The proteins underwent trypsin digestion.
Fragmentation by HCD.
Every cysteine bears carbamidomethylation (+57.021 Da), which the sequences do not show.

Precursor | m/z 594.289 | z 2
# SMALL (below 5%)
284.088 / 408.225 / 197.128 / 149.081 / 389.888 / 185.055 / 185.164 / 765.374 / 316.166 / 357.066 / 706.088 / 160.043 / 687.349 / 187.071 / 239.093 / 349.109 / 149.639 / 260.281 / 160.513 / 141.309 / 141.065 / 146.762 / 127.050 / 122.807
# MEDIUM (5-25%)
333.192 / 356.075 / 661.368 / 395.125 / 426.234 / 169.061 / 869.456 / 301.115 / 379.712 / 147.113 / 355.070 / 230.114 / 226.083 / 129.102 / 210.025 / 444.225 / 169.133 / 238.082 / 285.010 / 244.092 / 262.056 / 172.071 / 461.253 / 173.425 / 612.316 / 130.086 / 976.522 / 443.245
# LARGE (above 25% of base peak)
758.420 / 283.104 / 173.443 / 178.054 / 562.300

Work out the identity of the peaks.
147.113 is y1 +K, 333.192 is y2 +W, 461.253 is y3 +Q, 562.300 is y4 +T, 661.368 is y5 +V, 758.420 is y6 +P, 379.712 is y6 2+, 187.071 is b2 +EG, 301.115 is b3 +N, 129.102 is y1-H2O, 130.086 is y1-NH3, 316.166 is y2-NH3, 444.225 is y3-NH3, 869.456 is y7-H2O, 169.061 is b2-H2O, 283.104 is b3-H2O, 284.088 is b3-NH3, 169.133 is int(PV-CO), 172.071 is int(GN), 197.128 is int(PV), 226.083 is int(NE-H2O), 230.114 is int(TQ), 244.092 is int(NE), 426.234 is int(PVTQ), 612.316 is int(PVTQW)

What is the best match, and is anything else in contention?
* EGNEPVTQWK	0.99

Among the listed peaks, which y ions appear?
y1, y2, y3, y4, y5 and y6.

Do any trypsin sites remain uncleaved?
No site was missed.

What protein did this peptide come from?
Y-linked testis-specific protein 1 (Ssty1, P13675), residues 31 to 40; it is shared, with other genes numbering 10.

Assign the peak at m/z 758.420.
m/z 758.420 is due to y6, that is, the last 6 residues (PVTQWK), charge 1+.